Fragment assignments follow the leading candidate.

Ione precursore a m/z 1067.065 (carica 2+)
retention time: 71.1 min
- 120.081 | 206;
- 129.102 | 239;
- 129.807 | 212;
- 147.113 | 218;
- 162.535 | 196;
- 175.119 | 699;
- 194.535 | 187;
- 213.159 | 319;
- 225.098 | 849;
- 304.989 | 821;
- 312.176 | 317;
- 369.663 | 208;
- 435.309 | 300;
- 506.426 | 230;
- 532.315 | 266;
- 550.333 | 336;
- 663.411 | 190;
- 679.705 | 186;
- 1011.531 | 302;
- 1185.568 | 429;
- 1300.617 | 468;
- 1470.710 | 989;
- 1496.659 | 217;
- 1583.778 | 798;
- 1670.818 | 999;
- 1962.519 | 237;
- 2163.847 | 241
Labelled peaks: [(175.12, "y1+"), (312.18, "y2+"), (1011.53, "y8+"), (1185.57, "y10+"), (1300.62, "y11+"), (1470.71, "y13+"), (1583.78, "y14+"), (1670.82, "y15+"), (213.16, "b2+"), (550.33, "b5+"), (663.41, "b6+"), (532.32, "b5-H2O+"), (225.10, "internal-HS")]
Peptide call: VLIHSLGLDSSPNMMLLHR (99%)
Mods: none | Elemental formula: C93H157N27O26S2 | Explained intensity: 65% | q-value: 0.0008 | Taxon: Mus musculus | Measured neutral mass: 2132.115 Da

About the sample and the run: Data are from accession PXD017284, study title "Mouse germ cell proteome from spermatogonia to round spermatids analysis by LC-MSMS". The biological source of the sample is Mus musculus. Sample conditions: material: male germ cells; fraction: fraction 5. The digestion used trypsin. MS/MS on Q Exactive HF, fragmentation by HCD.